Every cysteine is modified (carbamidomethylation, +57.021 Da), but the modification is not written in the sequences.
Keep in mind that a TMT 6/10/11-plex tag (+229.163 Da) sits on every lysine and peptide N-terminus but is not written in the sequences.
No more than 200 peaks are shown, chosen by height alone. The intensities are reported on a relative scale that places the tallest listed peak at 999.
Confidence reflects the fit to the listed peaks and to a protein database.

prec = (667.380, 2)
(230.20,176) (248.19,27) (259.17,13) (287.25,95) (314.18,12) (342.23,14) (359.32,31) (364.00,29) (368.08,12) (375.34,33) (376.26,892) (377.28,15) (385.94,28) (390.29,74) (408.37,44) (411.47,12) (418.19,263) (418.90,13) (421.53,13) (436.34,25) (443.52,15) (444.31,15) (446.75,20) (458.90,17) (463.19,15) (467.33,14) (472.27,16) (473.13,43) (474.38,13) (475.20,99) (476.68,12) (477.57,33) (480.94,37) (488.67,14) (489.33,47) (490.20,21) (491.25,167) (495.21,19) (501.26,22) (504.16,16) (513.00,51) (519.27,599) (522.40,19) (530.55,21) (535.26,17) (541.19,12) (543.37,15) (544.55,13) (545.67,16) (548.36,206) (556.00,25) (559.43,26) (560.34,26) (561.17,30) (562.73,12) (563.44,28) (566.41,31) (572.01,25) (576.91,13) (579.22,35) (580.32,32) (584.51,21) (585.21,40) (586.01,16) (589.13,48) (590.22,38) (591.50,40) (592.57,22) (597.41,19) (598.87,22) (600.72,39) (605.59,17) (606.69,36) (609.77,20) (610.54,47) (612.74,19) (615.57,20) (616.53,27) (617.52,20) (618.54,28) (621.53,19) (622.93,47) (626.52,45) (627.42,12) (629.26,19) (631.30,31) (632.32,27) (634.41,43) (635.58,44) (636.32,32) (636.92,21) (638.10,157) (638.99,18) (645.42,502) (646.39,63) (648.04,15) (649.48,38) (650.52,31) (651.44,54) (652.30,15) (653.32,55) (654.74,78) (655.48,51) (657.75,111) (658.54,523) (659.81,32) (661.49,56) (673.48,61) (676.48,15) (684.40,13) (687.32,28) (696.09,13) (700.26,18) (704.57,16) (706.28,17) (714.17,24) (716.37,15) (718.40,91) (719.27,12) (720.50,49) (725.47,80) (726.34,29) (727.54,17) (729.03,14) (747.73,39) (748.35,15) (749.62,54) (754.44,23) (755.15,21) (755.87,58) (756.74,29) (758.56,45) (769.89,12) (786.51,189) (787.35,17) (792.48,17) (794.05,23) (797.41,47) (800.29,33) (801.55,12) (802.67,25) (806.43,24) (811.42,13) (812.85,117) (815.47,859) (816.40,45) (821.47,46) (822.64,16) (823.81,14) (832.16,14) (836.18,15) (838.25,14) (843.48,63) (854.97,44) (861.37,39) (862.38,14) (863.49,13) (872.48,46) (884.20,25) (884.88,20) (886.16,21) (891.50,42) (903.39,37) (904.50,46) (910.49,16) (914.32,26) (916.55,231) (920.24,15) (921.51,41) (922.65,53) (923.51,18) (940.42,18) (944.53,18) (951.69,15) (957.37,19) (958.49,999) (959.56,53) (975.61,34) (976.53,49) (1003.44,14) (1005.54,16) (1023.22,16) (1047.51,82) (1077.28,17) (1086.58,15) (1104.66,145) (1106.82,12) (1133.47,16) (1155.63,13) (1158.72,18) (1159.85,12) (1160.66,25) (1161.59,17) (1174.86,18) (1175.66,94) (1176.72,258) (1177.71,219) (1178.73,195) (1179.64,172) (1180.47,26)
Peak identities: {"287.25": "b1", "376.26": "y1", "377.28": "y1 isotope", "390.29": "a2", "418.19": "b2", "491.25": "y2 or a3", "501.26": "b3-H2O", "519.27": "b3", "548.36": "y3", "658.54": "p-H2O++", "661.49": "y4", "718.40": "y5", "719.27": "y5 isotope", "786.51": "b6", "787.35": "b6 isotope", "815.47": "y6", "816.40": "y6 isotope", "843.48": "b7", "916.55": "y7", "958.49": "b8", "959.56": "b8 isotope", "1047.51": "y8"}
What it could be:
  GMTPGLGDK 0.99
Molecular formula: C52[13C]8H102N12[15N]2O17S | Backbone bonds with an ion: 8 of 8 | Observed mass: 1332.745 Da | Peptide ends: one end was not made by the enzyme | Residues whose order the peaks leave open: none

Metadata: The origin of the sample is Rattus norvegicus. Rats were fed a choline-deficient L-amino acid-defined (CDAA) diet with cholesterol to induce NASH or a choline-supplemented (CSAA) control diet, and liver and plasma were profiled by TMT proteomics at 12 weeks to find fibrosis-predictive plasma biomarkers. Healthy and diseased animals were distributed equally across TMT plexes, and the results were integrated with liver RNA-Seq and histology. Sample conditions: strain: Han Wistar (RjHan:WI); time: 12 weeks on diet; diet: CDAA and CSAA animals mixed in one TMT plex. The proteins had been digested by trypsin. Spectra were recorded on Orbitrap Fusion Lumos using CID fragmentation. Fragment tolerance: 0.5 m/z.